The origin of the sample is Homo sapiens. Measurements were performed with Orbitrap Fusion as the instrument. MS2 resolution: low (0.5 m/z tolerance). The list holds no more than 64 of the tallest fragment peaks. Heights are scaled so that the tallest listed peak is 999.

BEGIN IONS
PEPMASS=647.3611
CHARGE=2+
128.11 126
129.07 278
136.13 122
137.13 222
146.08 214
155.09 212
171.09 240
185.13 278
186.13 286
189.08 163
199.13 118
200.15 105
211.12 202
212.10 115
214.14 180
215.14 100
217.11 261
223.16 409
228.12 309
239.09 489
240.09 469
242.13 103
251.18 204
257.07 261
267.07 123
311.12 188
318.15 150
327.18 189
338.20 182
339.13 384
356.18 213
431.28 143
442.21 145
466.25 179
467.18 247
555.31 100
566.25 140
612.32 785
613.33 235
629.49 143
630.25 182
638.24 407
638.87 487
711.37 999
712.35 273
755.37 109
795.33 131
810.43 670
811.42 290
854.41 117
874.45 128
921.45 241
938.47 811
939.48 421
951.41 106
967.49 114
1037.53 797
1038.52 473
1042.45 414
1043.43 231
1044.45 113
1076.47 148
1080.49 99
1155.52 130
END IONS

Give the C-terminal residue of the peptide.
Arginine, written R.

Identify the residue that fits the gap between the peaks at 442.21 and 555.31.
The observed gap, 113.10, agrees with the residue mass of leucine or isoleucine (L/I), 113.08.

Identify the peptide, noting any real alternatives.
QQVQVVGLQER[Label:13C(6)15N(4)], probability 99%

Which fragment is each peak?
185.13 = y(1), 239.09 = b(2)-H2O, 257.07 = b(2), 338.20 = b(3)-H2O, 339.13 = b(3)-NH3, 356.18 = b(3), 442.21 = y(3), 466.25 = b(4)-H2O, 467.18 = b(4)-NH3, 555.31 = y(4), 566.25 = b(5)-NH3, 612.32 = y(5), 613.33 = y(5) iso1, 638.24 = parent-H2O++, 711.37 = y(6), 712.35 = y(6) iso1, 810.43 = y(7), 811.42 = y(7) iso1, 921.45 = y(8)-NH3, 938.47 = y(8), 939.48 = y(8) iso1, 1037.53 = y(9), 1038.52 = y(9) iso1

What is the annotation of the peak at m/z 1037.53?
That peak, m/z 1037.53, is y(9): the last 9 residues (VQVVGLQER), charge 1+.

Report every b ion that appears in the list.
b2 and b3.